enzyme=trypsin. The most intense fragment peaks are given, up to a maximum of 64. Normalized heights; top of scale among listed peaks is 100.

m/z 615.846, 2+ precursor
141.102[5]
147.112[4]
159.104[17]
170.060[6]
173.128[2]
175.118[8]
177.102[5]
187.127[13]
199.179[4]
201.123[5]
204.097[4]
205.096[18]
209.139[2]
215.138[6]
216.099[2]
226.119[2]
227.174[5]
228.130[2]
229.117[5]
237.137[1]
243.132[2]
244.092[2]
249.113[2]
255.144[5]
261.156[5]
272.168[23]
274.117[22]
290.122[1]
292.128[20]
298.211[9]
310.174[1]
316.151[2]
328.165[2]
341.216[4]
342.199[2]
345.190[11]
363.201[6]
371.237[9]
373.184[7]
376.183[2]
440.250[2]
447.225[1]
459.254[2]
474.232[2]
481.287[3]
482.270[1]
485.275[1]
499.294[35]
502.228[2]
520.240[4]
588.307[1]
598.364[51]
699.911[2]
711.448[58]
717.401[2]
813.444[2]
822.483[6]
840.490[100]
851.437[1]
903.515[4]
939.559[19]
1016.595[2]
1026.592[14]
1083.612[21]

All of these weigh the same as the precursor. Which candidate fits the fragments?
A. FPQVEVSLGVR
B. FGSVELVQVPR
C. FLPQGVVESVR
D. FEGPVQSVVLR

Candidate B.

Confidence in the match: 99%
Annotation: {"175.118": "y(1)", "272.168": "y(2)", "371.237": "y(3)", "499.294": "y(4)", "598.364": "y(5)", "711.448": "y(6)", "840.490": "y(7)", "939.559": "y(8)", "1026.592": "y(9)", "1083.612": "y(10)", "205.096": "b(2)", "292.128": "b(3)", "520.240": "b(5)", "255.144": "y(2)-NH3", "481.287": "y(4)-H2O", "482.270": "y(4)-NH3", "822.483": "y(7)-H2O", "274.117": "b(3)-H2O", "373.184": "b(4)-H2O", "502.228": "b(5)-H2O", "177.102": "a(2)", "201.123": "internal-VE-CO", "215.138": "internal-EL-CO", "229.117": "internal-VE", "243.132": "internal-EL", "316.151": "internal-SVE", "341.216": "internal-LVQ", "342.199": "internal-VEL"}